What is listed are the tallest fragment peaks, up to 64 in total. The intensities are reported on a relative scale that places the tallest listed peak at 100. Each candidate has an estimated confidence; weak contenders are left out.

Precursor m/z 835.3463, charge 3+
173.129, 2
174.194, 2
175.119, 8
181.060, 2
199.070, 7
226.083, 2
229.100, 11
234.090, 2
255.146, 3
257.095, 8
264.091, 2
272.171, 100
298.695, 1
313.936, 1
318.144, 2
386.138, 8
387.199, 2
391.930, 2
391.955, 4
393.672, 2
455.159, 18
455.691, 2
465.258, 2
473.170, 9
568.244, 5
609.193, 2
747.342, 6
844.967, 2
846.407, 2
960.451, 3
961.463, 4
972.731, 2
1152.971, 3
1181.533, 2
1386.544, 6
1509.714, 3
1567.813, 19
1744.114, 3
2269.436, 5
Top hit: C(pyrocam)LESIC(cam)TPGYC(cam)GYGGVC(cam)TVDPR (prob. 0.40)
Marked peaks:
* 175.119 = y1
* 229.100 = a2
* 255.146 = y2-NH3
* 257.095 = b2
* 272.171 = y2
* 318.144 = internal-PGY
* 386.138 = b3
* 387.199 = y3
* 455.159 = b4-H2O
* 473.170 = b4
* 568.244 = b5-H2O
* 747.342 = y6
* 846.407 = y7
* 960.451 = y9

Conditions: Organism: Schistosoma mansoni. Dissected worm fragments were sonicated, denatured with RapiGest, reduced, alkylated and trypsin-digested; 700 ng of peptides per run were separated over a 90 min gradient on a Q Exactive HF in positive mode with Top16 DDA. Sample details: material: esophageal fragment of adult worm; time: adult, 45 days after mouse infection. For digestion, trypsin was used. Analysis was carried out on Q Exactive HF.